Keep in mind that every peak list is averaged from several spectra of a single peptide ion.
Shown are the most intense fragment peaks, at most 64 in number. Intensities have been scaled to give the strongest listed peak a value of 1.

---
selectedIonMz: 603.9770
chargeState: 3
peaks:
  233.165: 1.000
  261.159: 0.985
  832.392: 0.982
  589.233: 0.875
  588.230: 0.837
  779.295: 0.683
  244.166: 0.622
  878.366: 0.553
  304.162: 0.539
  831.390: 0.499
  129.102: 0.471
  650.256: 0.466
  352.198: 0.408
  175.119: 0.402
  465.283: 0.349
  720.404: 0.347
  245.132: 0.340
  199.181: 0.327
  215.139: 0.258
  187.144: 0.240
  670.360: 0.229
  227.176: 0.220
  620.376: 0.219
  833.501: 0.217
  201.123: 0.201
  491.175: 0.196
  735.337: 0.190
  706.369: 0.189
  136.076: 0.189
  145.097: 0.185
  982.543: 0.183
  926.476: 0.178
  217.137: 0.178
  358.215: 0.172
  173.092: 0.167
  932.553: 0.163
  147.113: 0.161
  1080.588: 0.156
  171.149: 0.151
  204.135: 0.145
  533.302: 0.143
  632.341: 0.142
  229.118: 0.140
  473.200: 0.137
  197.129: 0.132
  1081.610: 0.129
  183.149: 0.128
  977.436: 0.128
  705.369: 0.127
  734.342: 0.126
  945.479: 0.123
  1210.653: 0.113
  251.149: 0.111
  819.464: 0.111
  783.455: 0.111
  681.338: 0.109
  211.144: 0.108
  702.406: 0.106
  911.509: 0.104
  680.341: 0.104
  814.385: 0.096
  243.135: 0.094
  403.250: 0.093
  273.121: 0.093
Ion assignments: 175.119 y1 +R; 304.162 y2 +E; 650.256 y5 +CQD; 779.295 y6 +E; 878.366 y7 +V; 977.436 y8 +V; 215.139 b2 +IT; 352.198 b3 +H; 465.283 b4 +L; 720.404 b7 +PTG; 932.553 b9 +IV; 632.341 b12^2 +VEC; 197.129 b2-H2O; 187.144 a2
Best hit: ITHLPTGIVVECQDER
ID confidence: very high, 99%
Other possibilities: -
Calculated monoisotopic mass: 1808.9091 Da
Matched intensity: 27%
Bonds covered: 11 of 15
From protein: Peptide chain release factor RF1 (prfA, P0A7I0)
Species: Escherichia coli
Residues whose order the peaks leave open: I1-T2, P5-G7, Q13-D14

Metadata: The material is from Escherichia coli. The experiment used HCD for fragmentation.